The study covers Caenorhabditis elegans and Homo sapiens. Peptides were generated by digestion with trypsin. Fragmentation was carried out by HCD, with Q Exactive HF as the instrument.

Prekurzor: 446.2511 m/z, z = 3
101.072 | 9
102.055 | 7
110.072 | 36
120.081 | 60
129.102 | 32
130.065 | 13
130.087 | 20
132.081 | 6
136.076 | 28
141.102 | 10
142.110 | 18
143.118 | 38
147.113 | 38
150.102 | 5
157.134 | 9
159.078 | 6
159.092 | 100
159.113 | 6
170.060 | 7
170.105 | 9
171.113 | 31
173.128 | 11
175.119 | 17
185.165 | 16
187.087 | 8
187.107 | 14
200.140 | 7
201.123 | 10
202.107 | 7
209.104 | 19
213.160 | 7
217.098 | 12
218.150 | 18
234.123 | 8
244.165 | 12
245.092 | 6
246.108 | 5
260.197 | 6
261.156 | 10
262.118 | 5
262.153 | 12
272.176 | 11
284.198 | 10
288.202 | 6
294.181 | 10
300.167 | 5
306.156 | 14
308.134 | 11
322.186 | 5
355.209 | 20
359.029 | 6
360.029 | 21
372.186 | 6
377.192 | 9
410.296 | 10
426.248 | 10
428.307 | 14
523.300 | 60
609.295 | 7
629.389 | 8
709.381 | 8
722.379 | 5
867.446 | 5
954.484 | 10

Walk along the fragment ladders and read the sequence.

Since the precursor at m/z 446.2511 has charge 3+, its neutral mass is 1335.731 Da.

Stepping through the y ions from the C-terminus, beginning from water plus a proton (19.018):
y1 147.113: +128.095 = K
y2 218.150: +71.037 = A
y3 355.209: +137.059 = H
y4 426.248: +71.039 = A
y5 523.300: +97.052 = P
y6 709.381: +186.081 = W
y8 867.446: +158.065 = a gap, perhaps A + S, or G + T
y9 954.484: +87.038 = S
Mass difference, last y ion to MH+: 382.25 = a gap of unknown composition

b ladder as read from the N-terminus, with a proton (1.007) as the base:
b2 171.113: +170.106 = a gap, perhaps A + V, or G + L/I
b3 284.198: +113.085 = L/I

The complement of y 954.484 lies 99.06 from b 284.198: V

Partial sequence: (170.106 Da)LVS(158.065 Da)WPAHAK. I and L are not distinguished.

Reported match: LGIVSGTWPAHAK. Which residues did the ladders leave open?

170.106 Da is LG, whose residues add up to 170.106.
158.065 Da is GT, whose residues add up to 158.069.
Peptide mass: 1335.730 Da (calculated).

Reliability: secure, 99%
Peak labels: 110.072 = imm H; 129.102 = y1-H2O; 130.087 = y1-NH3; 143.118 = a2; 147.113 = y1; 159.078 = internal GT; 159.092 = imm W; 159.113 = internal VS-CO; 171.113 = b2; 185.165 = internal IV-CO; 187.107 = internal VS; 200.140 = y2-H2O; 201.123 = y2-NH3; 209.104 = internal AH; 213.160 = internal IV; 218.150 = y2; 246.108 = internal SGT; 262.153 = y5 2+; 284.198 = b3; 306.156 = internal PAH; 355.209 = y3; 377.192 = internal PAHA; 426.248 = y4; 523.300 = y5; 709.381 = y6; 867.446 = y8; 954.484 = y9